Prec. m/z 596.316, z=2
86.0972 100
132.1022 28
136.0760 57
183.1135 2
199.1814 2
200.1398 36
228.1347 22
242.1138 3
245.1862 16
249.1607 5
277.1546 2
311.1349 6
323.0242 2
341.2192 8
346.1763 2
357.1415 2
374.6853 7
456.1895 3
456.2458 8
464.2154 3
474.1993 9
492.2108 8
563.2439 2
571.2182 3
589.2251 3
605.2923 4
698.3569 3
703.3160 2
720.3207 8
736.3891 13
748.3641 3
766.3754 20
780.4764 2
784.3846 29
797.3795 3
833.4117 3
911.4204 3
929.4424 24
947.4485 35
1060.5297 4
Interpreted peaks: y1 +L (132.1022), y2 +L (245.1862), y7 (736.3891), b2 +NL (228.1347), b3 +L (341.2192), b4 +D (456.2458), b8 (784.3846), b9 +Y (947.4485), b10 +L (1060.5297), y8-H2O (833.4117), b8-H2O (766.3754), b9-H2O (929.4424), a2 (200.1398), internal PGS (242.1138), internal YL-CO (249.1607), internal YL (277.1546), internal DPGS (357.1415), internal PGSSY (492.2108), internal PGSSYL (605.2923), L/I immonium (86.0972), Y immonium (136.0760)
ID: NLLDPGSSYLL (confidence 0.99)
Formula: C54H86N12O18 | Cleavages seen: 6 of 10 | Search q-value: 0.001 | Order not fixed by the main ion series: N1-L2, P5-S8

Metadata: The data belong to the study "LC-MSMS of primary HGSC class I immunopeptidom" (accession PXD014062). The sample was prepared from Homo sapiens. The sample: material: ovarian tumor tissue; clinical group: high-grade serous ovarian carcinoma; extract: MHC class I immunoprecipitated peptides (W6/32). The analysis was done without digesting the sample with a protease. MS used: Q Exactive HF.